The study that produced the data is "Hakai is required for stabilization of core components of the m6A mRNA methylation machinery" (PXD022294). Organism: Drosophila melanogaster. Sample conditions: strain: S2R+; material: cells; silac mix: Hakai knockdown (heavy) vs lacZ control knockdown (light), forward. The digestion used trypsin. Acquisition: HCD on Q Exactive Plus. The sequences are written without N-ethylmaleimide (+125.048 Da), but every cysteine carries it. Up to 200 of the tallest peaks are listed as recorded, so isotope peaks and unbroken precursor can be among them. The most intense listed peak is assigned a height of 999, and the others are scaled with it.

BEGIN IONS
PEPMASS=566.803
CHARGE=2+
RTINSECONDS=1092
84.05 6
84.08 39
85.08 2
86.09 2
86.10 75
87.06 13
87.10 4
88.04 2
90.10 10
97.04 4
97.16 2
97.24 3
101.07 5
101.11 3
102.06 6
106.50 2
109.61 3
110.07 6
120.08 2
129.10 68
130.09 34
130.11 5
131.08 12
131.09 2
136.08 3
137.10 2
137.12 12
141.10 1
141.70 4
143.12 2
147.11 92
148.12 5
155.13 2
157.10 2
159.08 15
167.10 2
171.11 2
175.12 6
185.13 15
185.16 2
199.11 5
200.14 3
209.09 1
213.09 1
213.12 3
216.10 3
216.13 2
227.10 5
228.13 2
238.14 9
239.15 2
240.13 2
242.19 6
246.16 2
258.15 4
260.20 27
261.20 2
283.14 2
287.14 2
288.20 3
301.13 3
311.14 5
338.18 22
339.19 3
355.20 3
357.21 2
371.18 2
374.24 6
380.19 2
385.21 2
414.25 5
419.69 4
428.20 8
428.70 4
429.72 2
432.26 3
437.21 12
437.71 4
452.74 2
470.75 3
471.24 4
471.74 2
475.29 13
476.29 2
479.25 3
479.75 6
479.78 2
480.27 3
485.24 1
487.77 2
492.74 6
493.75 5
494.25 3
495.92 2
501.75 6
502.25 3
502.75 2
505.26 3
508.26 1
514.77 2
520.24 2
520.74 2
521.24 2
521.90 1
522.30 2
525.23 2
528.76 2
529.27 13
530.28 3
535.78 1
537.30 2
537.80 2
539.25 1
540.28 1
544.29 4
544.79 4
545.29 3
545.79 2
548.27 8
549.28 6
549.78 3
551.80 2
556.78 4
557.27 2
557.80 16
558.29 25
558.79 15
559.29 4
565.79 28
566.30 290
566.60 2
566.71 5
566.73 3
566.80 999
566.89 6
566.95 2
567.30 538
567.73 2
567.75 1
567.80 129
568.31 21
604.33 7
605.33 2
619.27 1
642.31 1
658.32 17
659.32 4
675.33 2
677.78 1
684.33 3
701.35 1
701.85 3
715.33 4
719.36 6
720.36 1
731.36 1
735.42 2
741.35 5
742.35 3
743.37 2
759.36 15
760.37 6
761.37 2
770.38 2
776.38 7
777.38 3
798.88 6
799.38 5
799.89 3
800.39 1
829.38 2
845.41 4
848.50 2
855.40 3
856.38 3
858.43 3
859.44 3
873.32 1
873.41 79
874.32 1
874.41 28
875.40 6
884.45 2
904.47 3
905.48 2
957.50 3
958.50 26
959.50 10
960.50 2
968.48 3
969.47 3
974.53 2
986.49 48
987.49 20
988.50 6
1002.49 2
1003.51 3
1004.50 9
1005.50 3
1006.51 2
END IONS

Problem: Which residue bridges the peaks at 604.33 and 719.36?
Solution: That is a gap of 115.03, so it matches aspartate (D) (residue mass 115.03).

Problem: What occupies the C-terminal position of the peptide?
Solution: K, lysine.

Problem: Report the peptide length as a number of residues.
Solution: Number of residues: 10.

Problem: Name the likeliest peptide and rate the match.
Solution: SAVRDETNLK
Assignment confidence: confident, 99%

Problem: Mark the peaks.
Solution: y_1 +K at 147.11, y_2 +L at 260.20, y_3 +N at 374.24, y_4 +T at 475.29, y_5 +E at 604.33, y_6 +D at 719.36, y_8 +VR at 974.53, y_8^2+ at 487.77, b_2 +SA at 159.08, b_3 +V at 258.15, b_4 +R at 414.25, b_5 +D at 529.27, b_6 +E at 658.32, b_7 +T at 759.36, b_7^2+ at 380.19, b_8 +N at 873.41, b_8^2+ at 437.21, b_9 +L at 986.49, y_1-18 at 129.10, y_1-17 at 130.09, y_2-18 at 242.19, y_3-17 at 357.21, y_6-18 at 701.35, y_7-17 at 858.43, y_7-17^2+ at 429.72, y_8-17 at 957.50, y_8-17^2+ at 479.25, y_9-17^2+ at 514.77, b_3-18 at 240.13, b_7-18 at 741.35, b_7-18^2+ at 371.18, b_8-18 at 855.40, b_8-17 at 856.38, b_8-18^2+ at 428.20, b_8-17^2+ at 428.70, b_9-18 at 968.48, b_9-17 at 969.47, b_9-17^2+ at 485.24, a_2 at 131.08, a_7 at 731.36, a_8 at 845.41, a_9 at 958.50, parent-18^2+ at 557.80, parent-17^2+ at 558.29, parent^2+ at 566.80, int(AV-28) at 143.12, int(AV) at 171.11, int(NL-28) at 200.14, int(TN) at 216.10, int(NL) at 228.13, imm(E-18) at 84.05, imm(K-17) at 84.08, imm(L/I) at 86.10, imm(N) at 87.06, imm(D) at 88.04, imm(K) at 101.11, imm(E) at 102.06, imm(K-17) isotope at 85.08, imm(L/I) isotope at 87.10, y_1-18 isotope at 130.11, y_1-17 isotope at 131.09, y_1 isotope at 148.12, y_2 isotope at 261.20, b_8^2+ isotope at 437.71, y_4 isotope at 476.29, b_5 isotope at 530.28, parent-17^2+ isotope at 558.79, parent-17^2+ 2nd isotope at 559.29, parent^2+ isotope at 567.30, parent^2+ 2nd isotope at 567.80, parent^2+ 3rd isotope at 568.31, y_5 isotope at 605.33, b_6 isotope at 659.32, y_6 isotope at 720.36, b_7-18 isotope at 742.35, b_7 isotope at 760.37, b_7 2nd isotope at 761.37, y_7-17 isotope at 859.44, b_8 isotope at 874.41, a_9 isotope at 959.50, a_9 2nd isotope at 960.50, b_9 isotope at 987.49, b_9 2nd isotope at 988.50

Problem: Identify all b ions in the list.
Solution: b2, b3, b4, b5, b6, b7, b8 and b9.

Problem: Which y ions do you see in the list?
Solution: y1, y2, y3, y4, y5, y6 and y8.

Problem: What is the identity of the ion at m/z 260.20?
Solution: That peak, m/z 260.20, is y_2: the last 2 residues (LK), charge 1+.